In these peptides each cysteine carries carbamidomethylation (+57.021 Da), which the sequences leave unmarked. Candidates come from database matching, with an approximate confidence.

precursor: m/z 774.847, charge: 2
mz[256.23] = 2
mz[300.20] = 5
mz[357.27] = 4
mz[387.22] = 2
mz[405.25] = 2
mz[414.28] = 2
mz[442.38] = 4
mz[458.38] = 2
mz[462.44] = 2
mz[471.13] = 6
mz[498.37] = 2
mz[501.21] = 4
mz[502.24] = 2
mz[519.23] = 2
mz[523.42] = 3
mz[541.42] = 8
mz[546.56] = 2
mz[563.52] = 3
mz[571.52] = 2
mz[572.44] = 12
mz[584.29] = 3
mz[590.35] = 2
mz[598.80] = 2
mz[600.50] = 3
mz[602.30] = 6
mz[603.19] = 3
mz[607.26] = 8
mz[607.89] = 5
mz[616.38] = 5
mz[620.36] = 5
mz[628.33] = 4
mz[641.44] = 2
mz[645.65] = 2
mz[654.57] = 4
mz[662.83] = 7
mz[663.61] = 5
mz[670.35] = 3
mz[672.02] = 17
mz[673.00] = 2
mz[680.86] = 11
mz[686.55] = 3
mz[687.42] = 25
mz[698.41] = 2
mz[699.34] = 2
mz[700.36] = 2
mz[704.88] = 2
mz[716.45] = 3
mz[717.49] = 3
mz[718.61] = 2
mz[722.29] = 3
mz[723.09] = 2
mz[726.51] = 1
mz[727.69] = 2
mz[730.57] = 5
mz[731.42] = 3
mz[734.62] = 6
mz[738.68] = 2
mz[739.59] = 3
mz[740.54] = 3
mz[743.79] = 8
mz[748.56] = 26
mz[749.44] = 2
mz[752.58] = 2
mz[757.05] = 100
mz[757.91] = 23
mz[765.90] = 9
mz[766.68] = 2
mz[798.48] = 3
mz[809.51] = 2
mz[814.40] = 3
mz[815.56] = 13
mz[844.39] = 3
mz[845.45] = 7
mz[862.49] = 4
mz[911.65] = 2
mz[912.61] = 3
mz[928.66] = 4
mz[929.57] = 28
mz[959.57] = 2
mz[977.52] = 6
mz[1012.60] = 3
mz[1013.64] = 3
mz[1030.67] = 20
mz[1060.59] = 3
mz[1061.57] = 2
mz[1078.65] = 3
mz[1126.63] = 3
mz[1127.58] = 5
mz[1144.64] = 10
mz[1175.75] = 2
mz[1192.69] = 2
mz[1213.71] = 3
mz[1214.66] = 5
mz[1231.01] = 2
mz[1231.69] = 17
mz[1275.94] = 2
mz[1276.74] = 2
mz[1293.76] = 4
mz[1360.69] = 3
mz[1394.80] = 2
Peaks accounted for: 357.27 = y3, 572.44 = y5, 687.42 = y6, 815.56 = y7, 929.57 = y8, 1030.67 = y9, 1144.64 = y10, 1231.69 = y11, 616.38 = y11++, 1360.69 = y12, 680.86 = y12++, 405.25 = b4, 519.23 = b5, 620.36 = b6, 862.49 = b8, 977.52 = b9, 1078.65 = b10, 1293.76 = b12, 670.35 = y6-NH3, 798.48 = y7-NH3, 912.61 = y8-NH3, 1012.60 = y9-H2O, 1013.64 = y9-NH3, 1126.63 = y10-H2O, 1127.58 = y10-NH3, 1213.71 = y11-H2O, 1214.66 = y11-NH3, 672.02 = y12-H2O++, 300.20 = b3-H2O, 387.22 = b4-H2O, 501.21 = b5-H2O, 602.30 = b6-H2O, 716.45 = b7-H2O, 844.39 = b8-H2O, 845.45 = b8-NH3, 959.57 = b9-H2O, 1060.59 = b10-H2O, 765.90 = parent-H2O++, 603.19 = b6-H2O M+1
Sequence: STESNTNQDTNTTK(+8)
How sure: high
Modifications: a heavy SILAC label on K14 | Molecular formula: C52[13C]6H97N17[15N]2O30 | Monoisotopic mass: 1547.6791 Da | Share of listed intensity explained: 46% | Bond coverage: 11 of 13 | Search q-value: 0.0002 | Observed mass: 1547.679 Da

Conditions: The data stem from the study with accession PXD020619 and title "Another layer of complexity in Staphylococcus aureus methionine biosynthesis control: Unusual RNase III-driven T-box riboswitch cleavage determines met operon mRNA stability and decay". Species of origin: Staphylococcus aureus subsp. aureus str. Newman. The peptides result from digestion with trypsin. Fragmentation | CID. The fragment scans are low resolution (about ±0.5 m/z).